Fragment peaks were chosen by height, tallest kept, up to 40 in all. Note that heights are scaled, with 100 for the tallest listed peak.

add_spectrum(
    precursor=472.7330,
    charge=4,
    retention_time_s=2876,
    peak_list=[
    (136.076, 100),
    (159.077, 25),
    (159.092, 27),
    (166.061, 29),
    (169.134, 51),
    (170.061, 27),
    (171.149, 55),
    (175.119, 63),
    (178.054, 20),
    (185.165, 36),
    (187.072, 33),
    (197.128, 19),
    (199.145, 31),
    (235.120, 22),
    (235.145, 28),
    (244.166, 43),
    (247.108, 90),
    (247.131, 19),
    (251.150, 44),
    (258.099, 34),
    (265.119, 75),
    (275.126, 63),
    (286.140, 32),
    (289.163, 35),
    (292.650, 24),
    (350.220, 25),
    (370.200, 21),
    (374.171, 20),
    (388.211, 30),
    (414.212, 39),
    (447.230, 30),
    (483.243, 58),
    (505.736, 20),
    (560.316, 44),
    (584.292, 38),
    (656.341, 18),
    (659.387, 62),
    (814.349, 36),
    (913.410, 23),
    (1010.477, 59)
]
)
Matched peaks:
y1 175.119
y2 289.163
y4 483.243
y5 584.292
y5++ 292.650
y7 814.349
y8 913.410
y9 1010.477
y9++ 505.736
b3-H2O 374.171
a2 265.119
internal VIH 350.220
internal IHH 388.211
Y immonium 136.076
Shortlist: {"EYVVIHHPVDDTGHNR": "high, 90%"}
Modified residues: none
Elemental formula: C82H122N26O26
Calculated mass: 1886.9024 Da
Precursor mass error: +0.3 ppm
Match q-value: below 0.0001
Taxon: Leishmania tarentolae
Neutral mass: 1886.903 Da
Order not fixed by the main ion series: E1-H7, G13-H14

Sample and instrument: Species in the dataset: Leishmania tarentolae and Trypanosoma cruzi cruzi. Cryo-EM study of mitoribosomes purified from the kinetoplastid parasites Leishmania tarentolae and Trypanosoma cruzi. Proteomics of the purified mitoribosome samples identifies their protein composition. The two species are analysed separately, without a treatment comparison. enzyme=trypsin. For these measurements the instrument was Q Exactive and fragmentation was done by HCD.